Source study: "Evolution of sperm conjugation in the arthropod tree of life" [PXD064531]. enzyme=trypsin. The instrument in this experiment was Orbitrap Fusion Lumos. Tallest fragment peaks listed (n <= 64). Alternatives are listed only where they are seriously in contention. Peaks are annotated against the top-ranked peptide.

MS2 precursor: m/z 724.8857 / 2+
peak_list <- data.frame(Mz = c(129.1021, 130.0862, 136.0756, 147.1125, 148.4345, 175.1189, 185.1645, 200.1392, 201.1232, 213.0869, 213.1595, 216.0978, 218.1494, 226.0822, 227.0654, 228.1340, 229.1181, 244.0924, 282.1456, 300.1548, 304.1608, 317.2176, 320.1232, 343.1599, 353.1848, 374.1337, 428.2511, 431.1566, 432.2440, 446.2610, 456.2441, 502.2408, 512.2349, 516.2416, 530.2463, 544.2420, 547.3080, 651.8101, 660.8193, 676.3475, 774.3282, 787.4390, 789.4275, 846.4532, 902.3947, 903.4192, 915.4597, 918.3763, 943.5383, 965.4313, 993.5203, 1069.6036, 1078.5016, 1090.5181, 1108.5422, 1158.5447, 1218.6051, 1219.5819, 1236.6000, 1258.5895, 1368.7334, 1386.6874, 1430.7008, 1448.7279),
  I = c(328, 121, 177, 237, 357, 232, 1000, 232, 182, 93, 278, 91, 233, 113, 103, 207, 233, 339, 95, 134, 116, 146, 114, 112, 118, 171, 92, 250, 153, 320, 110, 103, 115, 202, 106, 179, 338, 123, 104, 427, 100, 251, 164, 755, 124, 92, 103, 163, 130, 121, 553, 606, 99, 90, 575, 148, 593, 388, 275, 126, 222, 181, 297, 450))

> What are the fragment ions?
147.1125 [y(1) +K] | 218.1494 [y(2) +A] | 317.2176 [y(3) +V] | 446.2610 [y(4) +E] | 547.3080 [y(5) +T] | 676.3475 [y(6) +E] | 789.4275 [y(7) +L] | 846.4532 [y(8) +G] | 993.5203 [y(9) +F] | 1108.5422 [y(10) +D] | 1236.6000 [y(11) +Q] | 213.1595 [b(2) +LV] | 456.2441 [b(4) +QD] | 129.1021 [y(1)-H2O] | 130.0862 [y(1)-NH3] | 200.1392 [y(2)-H2O] | 201.1232 [y(2)-NH3] | 428.2511 [y(4)-H2O] | 1218.6051 [y(11)-H2O] | 1219.5819 [y(11)-NH3] | 185.1645 [a(2)] | 216.0978 [int. QD-CO] | 228.1340 [int. VQ] | 229.1181 [int. EV] | 244.0924 [int. QD] | 282.1456 [int. GLE-H2O] | 300.1548 [int. GLE] | 320.1232 [int. DFG] | 343.1599 [int. VQD]

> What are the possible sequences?
* LVQDFGLETEVAK (0.99)

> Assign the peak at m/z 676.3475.
m/z 676.3475 is labelled y(6), which refers to the last 6 residues (ETEVAK), charge 1+.